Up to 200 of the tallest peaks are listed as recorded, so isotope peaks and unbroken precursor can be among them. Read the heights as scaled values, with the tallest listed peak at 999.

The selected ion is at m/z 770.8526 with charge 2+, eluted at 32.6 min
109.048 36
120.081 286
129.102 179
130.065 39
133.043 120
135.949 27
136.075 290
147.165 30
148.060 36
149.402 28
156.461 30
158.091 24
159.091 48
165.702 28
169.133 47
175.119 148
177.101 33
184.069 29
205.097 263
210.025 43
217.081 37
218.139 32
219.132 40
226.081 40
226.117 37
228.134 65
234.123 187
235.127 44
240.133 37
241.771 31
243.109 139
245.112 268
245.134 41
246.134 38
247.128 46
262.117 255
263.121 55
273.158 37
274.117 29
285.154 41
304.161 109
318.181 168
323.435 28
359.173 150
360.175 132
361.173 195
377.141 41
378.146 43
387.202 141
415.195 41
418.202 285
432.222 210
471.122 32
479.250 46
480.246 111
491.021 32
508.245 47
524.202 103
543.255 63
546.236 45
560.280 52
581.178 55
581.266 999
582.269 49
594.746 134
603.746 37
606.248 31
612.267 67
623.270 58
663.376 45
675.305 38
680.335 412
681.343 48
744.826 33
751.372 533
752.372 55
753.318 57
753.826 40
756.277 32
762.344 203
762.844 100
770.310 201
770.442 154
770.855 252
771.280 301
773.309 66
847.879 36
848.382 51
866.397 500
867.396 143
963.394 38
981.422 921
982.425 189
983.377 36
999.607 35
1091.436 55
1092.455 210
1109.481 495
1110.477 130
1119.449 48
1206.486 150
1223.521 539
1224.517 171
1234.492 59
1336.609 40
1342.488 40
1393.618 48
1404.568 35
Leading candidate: FGLNQDDAVYNER [99%]
Modified residues: none; Explained intensity: 65%; Residues the ladder does not order: none
Peak annotations: 120.081 [imm(F)]; 136.075 [imm(Y)]; 158.091 [y1-NH3]; 175.119 [y1]; 177.101 [a2]; 205.097 [b2]; 228.134 [LN internal]; 243.109 [NQ internal]; 285.154 [GLN internal]; 304.161 [y2]; 318.181 [b3]; 415.195 [b4-NH3]; 418.202 [y3]; 432.222 [b4]; 543.255 [b5-NH3]; 546.236 [y9-H2O 2+]; 560.280 [b5]; 581.266 [y4]; 582.269 [y4 iso1]; 603.746 [y10-NH3 2+]; 612.267 [y10 2+]; 675.305 [b6]; 680.335 [y5]; 681.343 [y5 iso1]; 751.372 [y6]; 752.372 [y6 iso1]; 762.344 [parent-NH3 2+]; 762.844 [parent-NH3 2+ iso1]; 770.855 [parent 2+]; 773.309 [b7-NH3]; 848.382 [y7-H2O]; 866.397 [y7]; 867.396 [y7 iso1]; 981.422 [y8]; 982.425 [y8 iso1]; 1092.455 [y9-NH3]; 1109.481 [y9]; 1110.477 [y9 iso1]; 1206.486 [y10-NH3]; 1223.521 [y10]; 1224.517 [y10 iso1]; 1336.609 [y11]; 1393.618 [y12]

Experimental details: Conditions of this sample: organism: Tityus metuendus; material: crude soluble venom; extract: multi-enzymatic limited digestion (trypsin, Glu-C, chymotrypsin); method: nanoLC-MS/MS, Q Exactive Plus, positive mode, DDA Top12. Frag. method: HCD.